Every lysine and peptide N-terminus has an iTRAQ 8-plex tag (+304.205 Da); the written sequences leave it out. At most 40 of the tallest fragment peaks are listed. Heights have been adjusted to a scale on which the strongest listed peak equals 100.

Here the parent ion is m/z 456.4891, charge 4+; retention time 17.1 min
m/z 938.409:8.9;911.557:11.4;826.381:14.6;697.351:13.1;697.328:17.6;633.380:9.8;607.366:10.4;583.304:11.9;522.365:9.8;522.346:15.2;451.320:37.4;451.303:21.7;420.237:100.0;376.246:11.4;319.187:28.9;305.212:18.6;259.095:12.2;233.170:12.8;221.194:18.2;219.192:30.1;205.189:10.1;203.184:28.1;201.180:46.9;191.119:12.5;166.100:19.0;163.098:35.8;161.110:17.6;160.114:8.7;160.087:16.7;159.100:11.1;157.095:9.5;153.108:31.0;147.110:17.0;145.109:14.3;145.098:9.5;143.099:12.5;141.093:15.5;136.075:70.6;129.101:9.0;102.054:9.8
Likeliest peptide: DYNEEAFQAK (99%)
Modified residues: only the fixed ones
Theoretical neutral mass: 1821.9359 Da
Precursor mass error: -4.7 ppm
Cleavages seen: 6 of 9
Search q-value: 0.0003
Source protein: Large ribosomal subunit protein uL3 (rpl3, A0A097QTG5)
Location: 118-127
Organism: Thermococcus eurythermalis
Neutral mass: 1821.927 Da
Peak assignments: 451.320 y1 | 522.346 y2 | 420.237 b1 | 583.304 b2 | 697.351 b3 | 826.381 b4 | 633.380 y3-NH3 | 938.409 b5-NH3 | 102.054 E immonium | 136.075 Y immonium | 305.212 tag ion

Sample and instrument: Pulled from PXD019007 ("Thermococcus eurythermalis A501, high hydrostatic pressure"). The sample analysed here came from Thermococcus eurythermalis. Sample conditions: strain: A501; material: cells; medium: Thermococcales rich medium; genome: CP008887-CP008888. The protease here was trypsin. The instrument used was TripleTOF 5600.